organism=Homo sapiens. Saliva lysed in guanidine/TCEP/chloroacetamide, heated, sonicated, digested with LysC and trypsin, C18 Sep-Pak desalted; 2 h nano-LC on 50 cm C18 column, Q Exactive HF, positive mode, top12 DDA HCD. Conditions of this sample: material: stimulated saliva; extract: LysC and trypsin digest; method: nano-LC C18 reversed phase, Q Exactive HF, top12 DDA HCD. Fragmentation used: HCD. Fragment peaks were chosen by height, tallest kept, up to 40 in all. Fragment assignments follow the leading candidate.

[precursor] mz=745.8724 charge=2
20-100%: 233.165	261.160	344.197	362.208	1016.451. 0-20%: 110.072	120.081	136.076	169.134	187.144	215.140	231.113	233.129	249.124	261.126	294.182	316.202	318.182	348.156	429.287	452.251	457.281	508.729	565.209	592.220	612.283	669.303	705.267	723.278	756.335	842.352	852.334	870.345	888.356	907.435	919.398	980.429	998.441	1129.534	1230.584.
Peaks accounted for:
- 294.182: y2 +FK
- 452.251: y4 +GT
- 612.283: y5 +C(+57.02)
- 669.303: y6 +G
- 756.335: y7 +S
- 919.398: y8 +Y
- 1016.451: y9 +P
- 508.729: y9(2+)
- 1129.534: y10 +I
- 1230.584: y11 +T
- 261.160: b2 +IF
- 362.208: b3 +T
- 998.441: y9-H2O
- 344.197: b3-H2O
- 457.281: b4-H2O
- 233.165: a2
- 187.144: int. TI-CO
- 215.140: int. TI
- 231.113: int. FT-H2O
- 249.124: int. FT
- 348.156: int. PYS
- 565.209: int. PYSGC(+57.02)
- 120.081: imm F
- 136.076: imm Y
Candidates:
1) IFTIPYSGC(+57.02)GTFK (firm, 99%)
Modifications: carbamidomethylation on C9
Share of listed intensity explained: 87%
Source protein: Scavenger receptor cysteine-rich domain-containing protein DMBT1 (DMBT1, Q9UGM3)
Measured neutral mass: 1489.730 Da
Order not fixed by the main ion series: I1-F2, G10-T11, F12-K13